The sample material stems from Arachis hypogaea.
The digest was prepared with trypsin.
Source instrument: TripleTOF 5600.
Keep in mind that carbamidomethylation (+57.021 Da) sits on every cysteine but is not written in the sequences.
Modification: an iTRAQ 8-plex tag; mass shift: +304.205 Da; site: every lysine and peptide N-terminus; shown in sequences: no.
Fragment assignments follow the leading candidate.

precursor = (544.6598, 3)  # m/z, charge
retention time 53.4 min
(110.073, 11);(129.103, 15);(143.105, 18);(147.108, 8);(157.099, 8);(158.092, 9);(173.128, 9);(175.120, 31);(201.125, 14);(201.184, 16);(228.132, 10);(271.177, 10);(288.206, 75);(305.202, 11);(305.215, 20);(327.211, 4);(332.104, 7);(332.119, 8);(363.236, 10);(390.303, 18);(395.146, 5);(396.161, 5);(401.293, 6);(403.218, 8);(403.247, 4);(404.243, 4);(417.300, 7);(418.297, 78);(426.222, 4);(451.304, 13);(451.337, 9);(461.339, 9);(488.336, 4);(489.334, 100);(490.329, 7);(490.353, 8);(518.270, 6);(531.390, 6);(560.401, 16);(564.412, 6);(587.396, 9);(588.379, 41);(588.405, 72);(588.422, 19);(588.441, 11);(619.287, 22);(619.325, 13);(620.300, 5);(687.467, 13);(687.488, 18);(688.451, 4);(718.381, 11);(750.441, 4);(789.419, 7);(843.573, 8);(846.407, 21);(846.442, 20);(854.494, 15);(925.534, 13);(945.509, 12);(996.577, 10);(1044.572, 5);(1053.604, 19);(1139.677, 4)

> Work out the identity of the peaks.
129.103 = internal VG-CO; 157.099 = internal VG; 158.092 = y1-NH3; 175.120 = y1; 201.125 = internal VT; 271.177 = y2-NH3; 288.206 = y2; 305.215 = tag ion; 390.303 = a1; 418.297 = b1; 461.339 = a2; 489.334 = b2; 518.270 = y4; 560.401 = a3; 588.405 = b3; 687.467 = b4; 718.381 = y6; 789.419 = y7; 843.573 = b6; 846.442 = y8; 945.509 = y9; 1044.572 = y10

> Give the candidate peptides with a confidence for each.
IAVVVGAVTDDIR (0.99)

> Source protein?
Large ribosomal subunit protein uL15/eL18 domain-containing protein (Ahy_A06g027051, A0A445CMH8), residues 78 to 90 (other genes whose proteins hold it: 1).

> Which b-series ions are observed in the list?
b1, b2, b3, b4 and b6.

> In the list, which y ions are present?
y1, y2, y4, y6, y7, y8, y9 and y10.